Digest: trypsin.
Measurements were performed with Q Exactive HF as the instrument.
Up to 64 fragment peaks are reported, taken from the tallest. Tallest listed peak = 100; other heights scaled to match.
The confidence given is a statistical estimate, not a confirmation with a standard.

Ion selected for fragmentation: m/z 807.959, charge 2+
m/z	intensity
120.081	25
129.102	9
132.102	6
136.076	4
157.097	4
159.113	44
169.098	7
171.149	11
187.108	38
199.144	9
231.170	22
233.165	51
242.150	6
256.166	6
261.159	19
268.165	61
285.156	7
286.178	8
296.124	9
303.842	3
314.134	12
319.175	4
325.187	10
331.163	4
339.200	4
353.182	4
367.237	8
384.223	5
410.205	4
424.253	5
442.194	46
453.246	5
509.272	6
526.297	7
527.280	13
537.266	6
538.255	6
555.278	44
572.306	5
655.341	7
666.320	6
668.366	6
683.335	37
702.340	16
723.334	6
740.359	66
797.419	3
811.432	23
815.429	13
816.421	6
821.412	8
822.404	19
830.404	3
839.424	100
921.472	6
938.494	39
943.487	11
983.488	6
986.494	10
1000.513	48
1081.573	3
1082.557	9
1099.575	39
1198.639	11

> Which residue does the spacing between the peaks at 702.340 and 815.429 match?
The spacing comes out at 113.089. That corresponds to leucine or isoleucine (L/I), residue mass 113.084.

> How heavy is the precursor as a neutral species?
The calculation (m/z − 1.00728) × 2 returns 1613.903 Da.

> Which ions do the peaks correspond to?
[(120.081, "immonium F"), (132.102, "y1"), (231.170, "y2"), (233.165, "a2"), (256.166, "int. GVV"), (261.159, "b2"), (268.165, "int. VVS-H2O"), (285.156, "int. QGV"), (286.178, "int. VVS"), (296.124, "int. PSE-H2O"), (314.134, "int. PSE"), (384.223, "int. QGVV"), (442.194, "int. PSEQ"), (555.278, "int. PSEQI"), (683.335, "int. PSEQIQ"), (702.340, "b6"), (797.419, "b7-H2O"), (815.429, "b7"), (943.487, "b8"), (983.488, "b9-NH3"), (1000.513, "b9"), (1081.573, "b10-H2O"), (1082.557, "b10-NH3"), (1099.575, "b10"), (1198.639, "b11")]

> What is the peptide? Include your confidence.
FLPSEQIQGVVVSVI (confident)

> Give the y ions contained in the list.
y1 and y2.

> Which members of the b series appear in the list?
b2, b6, b7, b8, b9, b10 and b11.

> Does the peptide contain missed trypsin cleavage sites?
It has none.

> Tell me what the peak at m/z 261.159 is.
That's b2 at m/z 261.159, in other words the first 2 residues (FL), charge 1+.